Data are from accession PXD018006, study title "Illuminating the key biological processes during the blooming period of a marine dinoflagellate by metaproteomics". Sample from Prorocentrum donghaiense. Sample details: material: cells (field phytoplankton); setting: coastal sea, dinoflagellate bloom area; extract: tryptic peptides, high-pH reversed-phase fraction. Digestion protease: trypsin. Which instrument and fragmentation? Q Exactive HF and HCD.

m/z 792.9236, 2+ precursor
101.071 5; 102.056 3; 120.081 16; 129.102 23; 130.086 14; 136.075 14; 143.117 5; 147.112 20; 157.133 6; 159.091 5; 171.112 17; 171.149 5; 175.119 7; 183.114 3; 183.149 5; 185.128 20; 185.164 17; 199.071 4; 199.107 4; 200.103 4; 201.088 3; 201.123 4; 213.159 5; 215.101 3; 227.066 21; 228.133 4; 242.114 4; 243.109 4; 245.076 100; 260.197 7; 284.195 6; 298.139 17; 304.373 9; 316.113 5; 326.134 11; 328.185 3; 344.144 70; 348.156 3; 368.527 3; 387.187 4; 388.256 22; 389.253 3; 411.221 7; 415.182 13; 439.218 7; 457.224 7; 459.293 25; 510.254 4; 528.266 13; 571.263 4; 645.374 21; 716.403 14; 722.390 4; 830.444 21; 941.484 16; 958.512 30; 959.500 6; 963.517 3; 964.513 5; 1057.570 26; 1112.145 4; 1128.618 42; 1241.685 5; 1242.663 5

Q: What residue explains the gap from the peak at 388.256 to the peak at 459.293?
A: Peak-to-peak difference 71.037; matches alanine (A), residue mass 71.037.

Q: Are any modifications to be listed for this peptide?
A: No, none.

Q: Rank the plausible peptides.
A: EDVIAVQNAWAGAIK, 99%

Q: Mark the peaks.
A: y1 +K = 147.112, y2 +I = 260.197, y4 +GA = 388.256, y5 +A = 459.293, y6 +W = 645.374, y7 +A = 716.403, y8 +N = 830.444, y9 +Q = 958.512, y10 +V = 1057.570, y11 +A = 1128.618, y12 +I = 1241.685, b2 +ED = 245.076, b3 +V = 344.144, b4 +I = 457.224, b5 +A = 528.266, y1-H2O = 129.102, y1-NH3 = 130.086, y9-NH3 = 941.484, b2-H2O = 227.066, b3-H2O = 326.134, b4-H2O = 439.218, b5-H2O = 510.254, a1 = 102.056, int AV-CO = 143.117, int IA-CO = 157.133, int AV = 171.112, int IA = 185.128, int VI-CO = 185.164, int AGA = 200.103, int VI = 213.159, int DV = 215.101, int VQ = 228.133, int QN = 243.109, int VIA = 284.195, int DVI = 328.185, Q immonium = 101.071, W immonium = 159.091

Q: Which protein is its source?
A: Uncharacterized protein (PCOR1329_LOCUS71676, A0ABN9WY38, Prorocentrum cordatum), residues 35 to 49; the same sequence is also encoded elsewhere (other genes: 6).